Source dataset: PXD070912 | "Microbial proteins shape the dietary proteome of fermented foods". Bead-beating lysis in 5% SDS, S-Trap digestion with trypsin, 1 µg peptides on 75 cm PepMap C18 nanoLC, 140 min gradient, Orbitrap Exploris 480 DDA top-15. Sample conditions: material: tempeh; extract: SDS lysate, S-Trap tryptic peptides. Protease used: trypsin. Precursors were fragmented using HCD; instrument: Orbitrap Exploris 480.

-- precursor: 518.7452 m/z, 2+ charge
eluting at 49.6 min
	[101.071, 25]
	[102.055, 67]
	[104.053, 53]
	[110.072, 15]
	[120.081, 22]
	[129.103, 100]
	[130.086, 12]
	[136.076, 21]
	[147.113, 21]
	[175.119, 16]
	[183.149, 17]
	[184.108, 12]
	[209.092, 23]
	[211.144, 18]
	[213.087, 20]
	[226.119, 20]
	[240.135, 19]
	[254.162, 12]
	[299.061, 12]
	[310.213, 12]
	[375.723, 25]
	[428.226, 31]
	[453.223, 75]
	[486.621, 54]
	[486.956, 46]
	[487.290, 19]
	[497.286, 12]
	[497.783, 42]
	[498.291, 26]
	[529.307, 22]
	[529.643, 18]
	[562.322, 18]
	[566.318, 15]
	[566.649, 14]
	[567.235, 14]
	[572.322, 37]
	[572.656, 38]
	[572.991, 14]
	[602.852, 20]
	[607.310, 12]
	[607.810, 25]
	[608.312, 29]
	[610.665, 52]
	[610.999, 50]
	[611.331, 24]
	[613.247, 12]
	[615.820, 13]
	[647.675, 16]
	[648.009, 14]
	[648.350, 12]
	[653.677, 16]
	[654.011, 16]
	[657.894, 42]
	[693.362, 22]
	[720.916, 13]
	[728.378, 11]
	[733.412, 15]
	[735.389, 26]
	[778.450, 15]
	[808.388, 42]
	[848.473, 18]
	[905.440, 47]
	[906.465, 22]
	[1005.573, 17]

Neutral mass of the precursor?
1035.476 Da, i.e. (m/z − 1.00728) × 2.

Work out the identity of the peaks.
y1-18 (129.103), y9^2+ (453.223), imm M (104.053), y9 (905.440), y8 (808.388), y7 (693.362), y1 (147.113), y5-18 (487.290), y6 (562.322), y1-17 (130.086)

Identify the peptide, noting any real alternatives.
MPDMGSVTAK, 0.99

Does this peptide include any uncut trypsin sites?
No missed cleavages.

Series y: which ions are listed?
y1, y6, y7, y8 and y9.

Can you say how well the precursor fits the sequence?
We calculate m/z 518.7437, so the error is +2.8 ppm.